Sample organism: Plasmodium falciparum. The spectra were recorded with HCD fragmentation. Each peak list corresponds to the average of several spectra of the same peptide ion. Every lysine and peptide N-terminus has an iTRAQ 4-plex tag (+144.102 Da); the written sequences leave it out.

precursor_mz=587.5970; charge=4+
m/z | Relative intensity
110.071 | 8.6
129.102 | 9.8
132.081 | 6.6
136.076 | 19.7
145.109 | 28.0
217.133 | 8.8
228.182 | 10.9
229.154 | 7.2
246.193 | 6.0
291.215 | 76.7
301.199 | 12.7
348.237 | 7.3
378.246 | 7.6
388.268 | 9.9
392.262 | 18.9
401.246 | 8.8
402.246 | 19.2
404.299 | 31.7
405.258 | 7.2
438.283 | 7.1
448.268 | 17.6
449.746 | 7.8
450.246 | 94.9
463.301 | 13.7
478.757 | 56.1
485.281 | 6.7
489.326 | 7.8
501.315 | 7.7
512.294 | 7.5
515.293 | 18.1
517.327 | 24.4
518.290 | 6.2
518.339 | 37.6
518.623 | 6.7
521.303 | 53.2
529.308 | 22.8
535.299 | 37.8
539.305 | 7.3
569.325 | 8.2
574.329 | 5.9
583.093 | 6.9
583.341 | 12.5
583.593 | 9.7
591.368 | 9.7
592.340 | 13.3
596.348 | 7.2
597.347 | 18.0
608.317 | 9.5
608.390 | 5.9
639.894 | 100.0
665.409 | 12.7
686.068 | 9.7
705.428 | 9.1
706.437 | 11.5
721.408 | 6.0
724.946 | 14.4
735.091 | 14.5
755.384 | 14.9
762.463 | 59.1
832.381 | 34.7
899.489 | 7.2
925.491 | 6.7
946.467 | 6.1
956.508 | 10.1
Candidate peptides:
* FYKGDGIPFKPFNIK [firm, 99%]
Formula: C104[13C]12H175N23[15N]4O24
Theoretical neutral mass: 2346.3587 Da
Assignments: 136.08 [imm(Y)], 145.11 [intact tag], 291.22 [y1], 404.30 [y2], 450.25 [b5++], 478.76 [b6++], 501.32 [y3-NH3], 517.33 [int PFK], 518.34 [y3], 529.31 [b10+++], 535.30 [b7++], 583.09 [parent-H2O++++], 583.34 [parent-NH3++++], 583.59 [parent-NH3++++ M+1], 591.37 [y7++], 608.32 [int YKGD], 639.89 [y8++], 665.41 [y4], 686.07 [y14+++], 724.95 [y10++], 762.46 [y5], 899.49 [b5], 956.51 [b6]